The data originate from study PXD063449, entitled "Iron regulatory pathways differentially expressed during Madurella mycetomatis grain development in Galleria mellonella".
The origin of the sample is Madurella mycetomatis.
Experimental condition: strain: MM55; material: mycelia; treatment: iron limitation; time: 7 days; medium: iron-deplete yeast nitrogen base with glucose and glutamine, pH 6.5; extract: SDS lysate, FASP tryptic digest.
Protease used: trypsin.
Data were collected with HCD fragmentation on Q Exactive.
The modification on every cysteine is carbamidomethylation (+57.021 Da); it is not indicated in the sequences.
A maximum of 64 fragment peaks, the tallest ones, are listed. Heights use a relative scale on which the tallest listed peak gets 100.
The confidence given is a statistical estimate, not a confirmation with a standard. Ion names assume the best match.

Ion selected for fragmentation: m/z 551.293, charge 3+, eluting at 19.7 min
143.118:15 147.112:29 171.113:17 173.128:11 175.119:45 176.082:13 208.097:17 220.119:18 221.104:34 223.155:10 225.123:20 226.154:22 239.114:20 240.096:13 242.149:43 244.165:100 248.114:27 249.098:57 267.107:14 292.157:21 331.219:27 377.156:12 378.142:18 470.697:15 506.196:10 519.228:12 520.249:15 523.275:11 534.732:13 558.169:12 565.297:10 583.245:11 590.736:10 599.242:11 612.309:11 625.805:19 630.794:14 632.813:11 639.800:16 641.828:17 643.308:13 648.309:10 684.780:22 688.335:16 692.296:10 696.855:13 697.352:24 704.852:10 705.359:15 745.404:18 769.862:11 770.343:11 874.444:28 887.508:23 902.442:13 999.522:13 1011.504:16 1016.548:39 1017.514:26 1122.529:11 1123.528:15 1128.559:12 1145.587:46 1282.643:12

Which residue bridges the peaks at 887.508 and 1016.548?
Gap of 129.040 observed, consistent with residue mass 129.043 for glutamate (E).

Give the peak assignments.
y1 +K (147.112), y2 +P (244.165), y7 (887.508), y8 +E (1016.548), y9 +E (1145.587), y10 +H (1282.643), y10 2+ (641.828), b2 +LQ (242.149), b10 2+ (648.309), b11 2+ +L (704.852), y2-H2O (226.154), y8-NH3 (999.522), y9-NH3 (1128.559), y11-H2O 2+ (696.855), y11-NH3 2+ (697.352), b2-NH3 (225.123), b10-NH3 2+ (639.800), b11 2+ 13C (705.359)

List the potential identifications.
LQQHEENYRPLPK - highly likely, 90%

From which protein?
UBX domain-containing protein 1 (MMYC01_208830, A0A175VRE8), residues 268 to 280.

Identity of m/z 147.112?
mz=147.112; ion=y1; description=the last residue (K), charge 1+